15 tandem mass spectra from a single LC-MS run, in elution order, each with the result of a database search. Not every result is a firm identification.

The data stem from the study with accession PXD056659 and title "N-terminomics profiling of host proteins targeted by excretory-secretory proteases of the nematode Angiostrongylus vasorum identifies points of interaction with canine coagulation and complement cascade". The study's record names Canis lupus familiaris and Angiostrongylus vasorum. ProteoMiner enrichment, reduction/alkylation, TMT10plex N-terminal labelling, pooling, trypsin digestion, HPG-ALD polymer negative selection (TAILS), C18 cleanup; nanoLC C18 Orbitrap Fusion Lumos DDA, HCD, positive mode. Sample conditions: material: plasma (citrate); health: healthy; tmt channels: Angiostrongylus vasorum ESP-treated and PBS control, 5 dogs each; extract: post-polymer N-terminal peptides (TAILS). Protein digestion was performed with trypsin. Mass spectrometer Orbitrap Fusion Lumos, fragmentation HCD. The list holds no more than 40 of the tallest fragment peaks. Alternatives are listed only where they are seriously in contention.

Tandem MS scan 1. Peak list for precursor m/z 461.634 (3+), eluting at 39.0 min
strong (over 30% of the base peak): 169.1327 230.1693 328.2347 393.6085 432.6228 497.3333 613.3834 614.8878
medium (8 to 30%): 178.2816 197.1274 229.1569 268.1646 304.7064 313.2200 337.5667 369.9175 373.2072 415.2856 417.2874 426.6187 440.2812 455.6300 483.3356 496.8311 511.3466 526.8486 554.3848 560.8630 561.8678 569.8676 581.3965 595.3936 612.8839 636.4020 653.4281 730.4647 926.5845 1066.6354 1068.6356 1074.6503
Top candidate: (+229.16)-ARPVK(+229.16)PVAS, probability 0.98
Monoisotopic mass: 1381.8811 Da | Measured neutral mass: 1381.880 Da
Marked peaks: 229.1569 [b2^2+], 230.1693 [tag ion], 268.1646 [int. PVA], 373.2072 [y4], 440.2812 [b2-NH3], 455.6300 [p-H2O^3+], 497.3333 [b5-NH3^2+], 554.3848 [int. PVK(+229.16)], 595.3936 [b7-NH3^2+], 636.4020 [b4-NH3], 653.4281 [b4], 730.4647 [y5], 926.5845 [y7]

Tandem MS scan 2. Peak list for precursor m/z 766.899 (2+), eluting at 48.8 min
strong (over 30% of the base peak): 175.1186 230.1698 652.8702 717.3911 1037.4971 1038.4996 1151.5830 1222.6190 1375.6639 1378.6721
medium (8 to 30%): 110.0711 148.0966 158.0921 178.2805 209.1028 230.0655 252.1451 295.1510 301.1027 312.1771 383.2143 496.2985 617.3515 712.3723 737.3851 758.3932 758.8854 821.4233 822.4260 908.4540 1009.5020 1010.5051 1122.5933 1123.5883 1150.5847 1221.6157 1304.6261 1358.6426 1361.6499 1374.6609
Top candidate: (+229.16)-EAYK(+100.02)SEIAHR, probability 0.90
Monoisotopic mass: 1531.7834 Da | Measured neutral mass: 1531.783 Da
Marked peaks: 110.0711 [imm. H], 158.0921 [y1-NH3], 175.1186 [y1], 230.1698 [tag ion], 295.1510 [y2-NH3], 312.1771 [y2], 383.2143 [y3], 496.2985 [y4], 712.3723 [y6], 821.4233 [b4], 908.4540 [b5], 1009.5020 [a6], 1037.4971 [b6], 1122.5933 [a7], 1123.5883 [a7 iso1], 1150.5847 [b7], 1221.6157 [b8]

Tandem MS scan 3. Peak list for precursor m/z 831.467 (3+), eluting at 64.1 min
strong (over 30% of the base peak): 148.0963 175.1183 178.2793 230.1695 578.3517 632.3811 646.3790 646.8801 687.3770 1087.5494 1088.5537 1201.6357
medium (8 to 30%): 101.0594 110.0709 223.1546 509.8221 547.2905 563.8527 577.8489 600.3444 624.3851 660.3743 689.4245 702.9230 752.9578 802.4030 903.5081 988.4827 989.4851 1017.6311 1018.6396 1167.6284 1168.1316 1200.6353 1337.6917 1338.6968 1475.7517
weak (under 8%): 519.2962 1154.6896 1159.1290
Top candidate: (+229.16)-STEIK(+229.16)HHIVWDSPSLQR with an M+1 precursor, probability 0.99
Monoisotopic mass: 2490.3749 Da | Protein match: Complement C3 (C3, A0A8C0NYP3) | Measured neutral mass: 2491.379 Da (M+1 peak)
Marked peaks: 110.0709 [imm. H], 175.1183 [y1], 230.1695 [tag ion], 519.2962 [a3], 547.2905 [b3], 577.8489 [b6^2+], 578.3517 [b6^2+ iso1], 600.3444 [y5], 632.3811 [a4], 646.3790 [b7^2+], 646.8801 [b7^2+ iso1], 660.3743 [b4], 687.3770 [y6], 702.9230 [b8^2+], 802.4030 [y7], 988.4827 [y8], 989.4851 [y8 iso1], 1017.6311 [b5], 1018.6396 [b5 iso1], 1087.5494 [y9], 1088.5537 [y9 iso1], 1154.6896 [b6], 1159.1290 [b16^2+], 1200.6353 [y10], 1201.6357 [y10 iso1], 1337.6917 [y11], 1338.6968 [y11 iso1]

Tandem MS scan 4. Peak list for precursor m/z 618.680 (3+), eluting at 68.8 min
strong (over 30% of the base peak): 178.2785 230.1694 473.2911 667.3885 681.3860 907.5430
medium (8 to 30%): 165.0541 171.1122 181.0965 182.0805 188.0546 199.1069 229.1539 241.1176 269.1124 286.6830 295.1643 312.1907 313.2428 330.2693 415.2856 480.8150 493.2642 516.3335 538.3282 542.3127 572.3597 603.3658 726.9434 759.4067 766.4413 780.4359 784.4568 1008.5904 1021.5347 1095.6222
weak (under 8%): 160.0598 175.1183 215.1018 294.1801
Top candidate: (+229.16)-SVDK(+100.02)STGK(+229.16)PTLY, probability 0.90
Monoisotopic mass: 1853.0188 Da | Measured neutral mass: 1853.018 Da
Marked peaks: 182.0805 [y1], 230.1694 [tag ion], 294.1801 [int. PTL-H2O], 295.1643 [y2], 312.1907 [int. PTL], 493.2642 [y4], 516.3335 [int. TGK(+229.16)], 603.3658 [int. STGK(+229.16)], 681.3860 [b8^2+], 759.4067 [b4], 780.4359 [b10^2+], 907.5430 [y6], 1008.5904 [y7], 1095.6222 [y8]

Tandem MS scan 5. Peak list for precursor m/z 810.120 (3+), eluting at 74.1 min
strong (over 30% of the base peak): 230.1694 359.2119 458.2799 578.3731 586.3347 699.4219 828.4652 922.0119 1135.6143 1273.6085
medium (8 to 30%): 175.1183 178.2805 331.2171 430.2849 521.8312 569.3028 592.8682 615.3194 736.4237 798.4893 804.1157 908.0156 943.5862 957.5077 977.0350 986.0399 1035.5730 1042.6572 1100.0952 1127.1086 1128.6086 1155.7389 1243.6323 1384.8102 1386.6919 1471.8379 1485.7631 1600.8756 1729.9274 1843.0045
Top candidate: (+229.16)-EVQLEESGGDLVK(+229.16)PGGSLR, probability 0.75
Measured neutral mass: 2427.338 Da
Marked peaks: 175.1183 [y1], 230.1694 [tag ion], 331.2171 [a1], 359.2119 [b1], 430.2849 [a2], 458.2799 [b2], 521.8312 [y8^2+], 578.3731 [y9^2+], 586.3347 [b3], 699.4219 [b4], 736.4237 [y13^2+], 804.1157 [p-H2O^3+], 828.4652 [b5], 922.0119 [b13^2+], 943.5862 [y7], 957.5077 [b6], 977.0350 [y17-H2O^2+], 986.0399 [y17^2+], 1035.5730 [y18^2+], 1042.6572 [y8], 1155.7389 [y9], 1273.6085 [b10], 1384.8102 [y12], 1386.6919 [b11], 1471.8379 [y13], 1485.7631 [b12], 1600.8756 [y14], 1729.9274 [y15], 1843.0045 [b13]

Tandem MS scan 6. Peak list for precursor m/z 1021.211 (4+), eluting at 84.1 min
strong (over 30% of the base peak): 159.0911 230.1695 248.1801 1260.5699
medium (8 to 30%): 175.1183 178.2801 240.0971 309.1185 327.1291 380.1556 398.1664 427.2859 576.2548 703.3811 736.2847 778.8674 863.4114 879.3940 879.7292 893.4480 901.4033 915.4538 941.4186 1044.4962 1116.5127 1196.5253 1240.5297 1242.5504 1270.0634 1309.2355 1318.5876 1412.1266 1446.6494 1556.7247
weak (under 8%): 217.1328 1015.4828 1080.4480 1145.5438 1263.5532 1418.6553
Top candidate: (+229.16)-Q(-17.03)QSAC(+57.02)K(+229.16)ETDWPFC(+57.02)SDEDWNYK(+229.16)C(+57.02)PSGC(+57.02)R, probability 0.15; or (+229.16)-QQ(-17.03)SAC(+57.02)K(+229.16)ETDWPFC(+57.02)SDEDWNYK(+229.16)C(+57.02)PSGC(+57.02)R, probability 0.15
Measured neutral mass: 4080.815 Da
Marked peaks (best match): 159.0911 [imm. W], 175.1183 [y1], 230.1695 [tag ion], 576.2548 [y5], 736.2847 [y6], 778.8674 [y10^2+], 1263.5532 [b17^2+], 1556.7247 [y10]

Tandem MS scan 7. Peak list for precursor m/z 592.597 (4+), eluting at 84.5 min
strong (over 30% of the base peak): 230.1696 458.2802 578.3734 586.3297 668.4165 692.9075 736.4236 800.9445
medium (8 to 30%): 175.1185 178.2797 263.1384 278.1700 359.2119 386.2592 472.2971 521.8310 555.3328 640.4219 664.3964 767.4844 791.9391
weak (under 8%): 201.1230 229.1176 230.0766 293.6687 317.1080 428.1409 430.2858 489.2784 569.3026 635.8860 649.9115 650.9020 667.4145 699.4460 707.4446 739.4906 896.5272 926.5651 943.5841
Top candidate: (+229.16)-EVPLVESGGDLVK(+229.16)PGGSLR, probability 0.75
Measured neutral mass: 2366.359 Da
Marked peaks: 175.1185 [y1], 201.1230 [int. SL], 229.1176 [int. VE], 230.0766 [int. GGD], 230.1696 [tag ion], 293.6687 [y6^2+], 317.1080 [int. SGGD], 359.2119 [b1], 430.2858 [a2], 458.2802 [b2], 472.2971 [y7^2+], 489.2784 [y5], 521.8310 [y8^2+], 555.3328 [b3], 569.3026 [y6-NH3], 578.3734 [y9^2+], 586.3297 [y6], 635.8860 [y10^2+], 640.4219 [a4], 664.3964 [y11^2+], 668.4165 [b4], 692.9075 [y12^2+], 736.4236 [y13^2+], 739.4906 [a5], 767.4844 [b5], 791.9391 [y14-H2O^2+], 800.9445 [y14^2+], 896.5272 [b6], 926.5651 [y7-NH3], 943.5841 [y7]

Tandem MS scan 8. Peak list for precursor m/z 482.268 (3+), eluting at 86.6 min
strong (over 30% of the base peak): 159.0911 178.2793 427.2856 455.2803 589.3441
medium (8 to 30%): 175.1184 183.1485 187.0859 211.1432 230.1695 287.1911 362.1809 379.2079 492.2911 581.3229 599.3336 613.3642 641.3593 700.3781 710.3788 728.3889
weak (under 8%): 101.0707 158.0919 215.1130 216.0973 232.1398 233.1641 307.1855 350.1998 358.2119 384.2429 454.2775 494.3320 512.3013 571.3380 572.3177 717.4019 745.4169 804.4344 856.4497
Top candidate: (+229.16)-GPAWSQPLFGR, probability 0.99
Monoisotopic mass: 1443.7826 Da | Protein match: Complement C1s subcomponent (MASP2, A0A8C0RNY0) | Measured neutral mass: 1443.782 Da
Marked peaks: 101.0707 [imm. Q], 158.0919 [y1-NH3], 159.0911 [imm. W], 175.1184 [y1], 183.1485 [int. PL-CO], 211.1432 [int. PL], 215.1130 [y2-NH3], 216.0973 [int. SQ], 230.1695 [tag ion], 232.1398 [y2], 287.1911 [b1], 358.2119 [int. PLF], 362.1809 [y3-NH3], 379.2079 [y3], 384.2429 [b2], 427.2856 [a3], 455.2803 [b3], 492.2911 [y4], 572.3177 [y5-NH3], 589.3441 [y5], 613.3642 [a4], 641.3593 [b4], 700.3781 [y6-NH3], 710.3788 [b5-H2O], 717.4019 [y6], 728.3889 [b5], 804.4344 [y7], 856.4497 [b6]

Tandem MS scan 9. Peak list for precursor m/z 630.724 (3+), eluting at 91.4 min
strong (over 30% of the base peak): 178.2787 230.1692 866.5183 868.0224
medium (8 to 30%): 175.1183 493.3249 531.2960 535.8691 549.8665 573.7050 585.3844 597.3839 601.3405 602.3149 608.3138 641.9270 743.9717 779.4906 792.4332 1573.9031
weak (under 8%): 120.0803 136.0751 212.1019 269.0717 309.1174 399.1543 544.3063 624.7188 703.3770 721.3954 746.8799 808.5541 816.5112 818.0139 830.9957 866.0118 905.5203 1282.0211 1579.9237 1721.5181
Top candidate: (+229.16)-AVK(+100.02)K(+229.16)IAIFGATGR, probability 0.75
Measured neutral mass: 1889.150 Da
Marked peaks: 120.0803 [imm. F], 175.1183 [y1], 230.1692 [tag ion], 493.3249 [b4^2+], 549.8665 [b5^2+], 585.3844 [b6^2+], 608.3138 [y6], 624.7188 [p-H2O^3+], 641.9270 [b7^2+], 721.3954 [y7], 743.9717 [b9^2+], 779.4906 [b10^2+], 792.4332 [y8], 905.5203 [y9]

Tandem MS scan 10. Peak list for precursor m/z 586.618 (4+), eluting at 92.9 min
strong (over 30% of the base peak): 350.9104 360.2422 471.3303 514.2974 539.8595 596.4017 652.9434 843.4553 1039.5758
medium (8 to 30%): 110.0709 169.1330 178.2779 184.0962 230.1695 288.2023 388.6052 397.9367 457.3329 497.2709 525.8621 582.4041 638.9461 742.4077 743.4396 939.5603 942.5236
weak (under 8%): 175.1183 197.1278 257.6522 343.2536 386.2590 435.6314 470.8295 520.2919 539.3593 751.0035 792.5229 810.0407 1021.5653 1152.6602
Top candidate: (+229.16)-LQIK(+229.16)HLLPVTK(+100.02)PEIR, probability 0.90
Monoisotopic mass: 2342.4455 Da | Measured neutral mass: 2342.443 Da
Marked peaks: 110.0709 [imm. H], 169.1330 [int. PV-CO], 175.1183 [y1], 197.1278 [int. PV], 230.1695 [tag ion], 257.6522 [y4^2+], 288.2023 [y2], 343.2536 [b1], 360.2422 [b5^3+], 397.9367 [b6^3+], 435.6314 [b7^3+], 471.3303 [b4^2+], 497.2709 [y4-NH3], 514.2974 [y4], 520.2919 [y8^2+], 539.8595 [b5^2+], 596.4017 [b6^2+], 652.9434 [b7^2+], 742.4077 [y5], 751.0035 [b9^2+], 792.5229 [b10-H2O^2+], 843.4553 [y6], 942.5236 [y7], 1021.5653 [y8-H2O], 1039.5758 [y8], 1152.6602 [y9]

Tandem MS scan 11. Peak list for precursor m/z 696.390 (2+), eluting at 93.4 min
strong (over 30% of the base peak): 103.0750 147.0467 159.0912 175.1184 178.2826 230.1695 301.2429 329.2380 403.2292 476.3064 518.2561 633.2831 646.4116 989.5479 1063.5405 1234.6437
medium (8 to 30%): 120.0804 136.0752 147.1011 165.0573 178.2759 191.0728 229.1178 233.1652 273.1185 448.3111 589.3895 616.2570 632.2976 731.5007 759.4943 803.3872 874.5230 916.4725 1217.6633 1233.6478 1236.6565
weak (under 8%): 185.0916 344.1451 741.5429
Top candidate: (+229.16)-VFIGIN(+0.98)DLDR, probability 0.99
Monoisotopic mass: 1390.7659 Da | Measured neutral mass: 1390.765 Da
Marked peaks: 120.0804 [imm. F], 175.1184 [y1], 229.1178 [int. IN(+0.98)], 230.1695 [tag ion], 273.1185 [y2-NH3], 301.2429 [a1], 329.2380 [b1], 344.1451 [int. IN(+0.98)D], 403.2292 [y3], 448.3111 [a2], 476.3064 [b2], 518.2561 [y4], 589.3895 [b3], 616.2570 [y5-NH3], 633.2831 [y5], 646.4116 [b4], 731.5007 [a5], 759.4943 [b5], 803.3872 [y7], 874.5230 [b6], 916.4725 [y8], 989.5479 [b7], 1063.5405 [y9], 1217.6633 [b9]

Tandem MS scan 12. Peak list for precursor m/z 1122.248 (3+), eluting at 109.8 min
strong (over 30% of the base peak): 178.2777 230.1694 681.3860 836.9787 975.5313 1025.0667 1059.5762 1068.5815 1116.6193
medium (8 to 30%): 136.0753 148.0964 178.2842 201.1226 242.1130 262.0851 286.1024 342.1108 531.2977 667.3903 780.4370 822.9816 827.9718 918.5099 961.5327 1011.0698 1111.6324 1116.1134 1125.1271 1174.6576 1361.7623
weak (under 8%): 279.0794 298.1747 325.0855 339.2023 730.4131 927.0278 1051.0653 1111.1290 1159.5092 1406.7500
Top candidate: unidentified
Measured neutral mass: 3363.722 Da

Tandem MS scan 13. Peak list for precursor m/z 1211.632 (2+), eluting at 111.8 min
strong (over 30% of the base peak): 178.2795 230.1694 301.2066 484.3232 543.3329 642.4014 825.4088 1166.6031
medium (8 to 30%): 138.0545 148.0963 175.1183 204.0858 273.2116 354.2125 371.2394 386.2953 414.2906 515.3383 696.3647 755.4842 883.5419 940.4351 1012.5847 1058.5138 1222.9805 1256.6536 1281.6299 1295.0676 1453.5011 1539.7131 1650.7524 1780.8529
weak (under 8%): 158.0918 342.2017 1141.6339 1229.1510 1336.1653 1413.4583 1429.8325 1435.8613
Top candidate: (+229.16)-ALEVLQEEDLIDED(-18.01)DIPVR, probability 0.45; or (+229.16)-ALEVLQEEDLIDEDD(-18.01)IPVR, probability 0.45
Measured neutral mass: 2421.249 Da
Marked peaks (best match): 158.0918 [y1-NH3], 175.1183 [y1], 230.1694 [tag ion], 273.2116 [a1], 301.2066 [b1], 342.2017 [int. LEV], 354.2125 [y3-NH3], 371.2394 [y3], 386.2953 [a2], 414.2906 [b2], 484.3232 [y4], 515.3383 [a3], 543.3329 [b3], 642.4014 [b4], 696.3647 [y6], 755.4842 [b5], 825.4088 [y7], 883.5419 [b6], 940.4351 [y8], 1012.5847 [b7], 1141.6339 [b8], 1166.6031 [y10], 1256.6536 [b9], 1281.6299 [y11], 1539.7131 [y13], 1650.7524 [y14-NH3], 1780.8529 [y15]

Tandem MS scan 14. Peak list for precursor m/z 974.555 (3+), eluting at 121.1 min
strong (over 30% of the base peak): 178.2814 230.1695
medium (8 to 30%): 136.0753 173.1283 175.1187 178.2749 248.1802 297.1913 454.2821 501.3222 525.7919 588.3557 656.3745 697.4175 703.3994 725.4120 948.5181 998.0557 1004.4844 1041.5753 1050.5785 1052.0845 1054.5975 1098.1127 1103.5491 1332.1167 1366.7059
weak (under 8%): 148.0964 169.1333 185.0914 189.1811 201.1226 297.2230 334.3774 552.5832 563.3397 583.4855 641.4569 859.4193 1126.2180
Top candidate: (+229.16)-VTASHPLDTWGSK(+229.16)GVLSPGGLASLL, probability 0.90
Monoisotopic mass: 2920.6428 Da | Measured neutral mass: 2920.643 Da
Marked peaks: 230.1695 [tag ion], 501.3222 [b3], 525.7919 [b8^2+], 588.3557 [b4], 697.4175 [a5], 725.4120 [b5], 948.5181 [b14^2+], 998.0557 [b15^2+], 1050.5785 [b8], 1054.5975 [b16^2+], 1098.1127 [b17^2+]

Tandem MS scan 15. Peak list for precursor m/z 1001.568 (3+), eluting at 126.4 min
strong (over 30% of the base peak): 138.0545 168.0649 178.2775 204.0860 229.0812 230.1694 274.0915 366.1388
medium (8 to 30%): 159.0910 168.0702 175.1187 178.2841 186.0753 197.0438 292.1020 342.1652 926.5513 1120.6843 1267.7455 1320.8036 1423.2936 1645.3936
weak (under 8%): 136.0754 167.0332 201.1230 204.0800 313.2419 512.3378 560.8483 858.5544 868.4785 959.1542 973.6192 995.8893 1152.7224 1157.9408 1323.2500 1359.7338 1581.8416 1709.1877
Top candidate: (+229.16)-QLNLK(+100.02)LLDNWDSLSSTVTK(+229.16)LR, probability 0.30
Measured neutral mass: 3001.682 Da
Marked peaks: 159.0910 [imm. W], 175.1187 [y1], 230.1694 [tag ion], 560.8483 [y8^2+], 868.4785 [y13^2+], 926.5513 [b5], 995.8893 [p-NH3^3+], 1120.6843 [y8], 1152.7224 [b7], 1267.7455 [b8], 1320.8036 [y10], 1323.2500 [y20^2+]